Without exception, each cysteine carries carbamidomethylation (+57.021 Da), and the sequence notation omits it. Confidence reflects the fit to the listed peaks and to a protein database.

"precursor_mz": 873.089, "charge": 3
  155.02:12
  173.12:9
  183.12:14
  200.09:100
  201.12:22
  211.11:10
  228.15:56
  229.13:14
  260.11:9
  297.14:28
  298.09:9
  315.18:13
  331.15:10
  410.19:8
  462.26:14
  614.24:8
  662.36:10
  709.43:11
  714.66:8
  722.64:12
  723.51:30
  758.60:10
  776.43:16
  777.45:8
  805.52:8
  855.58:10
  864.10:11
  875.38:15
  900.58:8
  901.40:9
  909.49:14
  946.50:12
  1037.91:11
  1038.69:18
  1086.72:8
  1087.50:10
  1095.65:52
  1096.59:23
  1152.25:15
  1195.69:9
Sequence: NLSIDEQQREDNNDAVNSIMALK
Est. probability: 99%
Cleavages seen: 12 of 22
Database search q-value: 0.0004
From protein: Proteasome component ECM29 (ECM29, P38737)
Precursor neutral mass: 2616.245 Da
Residues the ladder does not order: N1-L2, E6-Q7, Q8-D14, S18-I19, L22-K23
Interpreted peaks: 200.09 = a2 | 228.15 = b2 | 1095.65 = y19^2 | 297.14 = b3-H2O | 776.43 = y7 | 1152.25 = y20^2 | 875.38 = y8 | 909.49 = y16^2 | 462.26 = y4 | 315.18 = b3 | 946.50 = y9 | 1037.91 = y18^2 | 211.11 = b2-NH3 | 331.15 = y3 | 662.36 = y6 | 1195.69 = y21^2 | 260.11 = y2 | 777.45 = y7+i | 900.58 = y16-H2O^2 | 1086.72 = y19-H2O^2 | 410.19 = b4-H2O

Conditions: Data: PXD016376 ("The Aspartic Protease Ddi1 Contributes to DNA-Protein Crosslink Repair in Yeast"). Species sampled: Saccharomyces cerevisiae. Experimental condition: material: chromatin fraction. The proteins underwent trypsin digestion. Mass spectrometer: Orbitrap Fusion. Fragmentation method: HCD. Expect fragment mass errors of up to 0.5 m/z.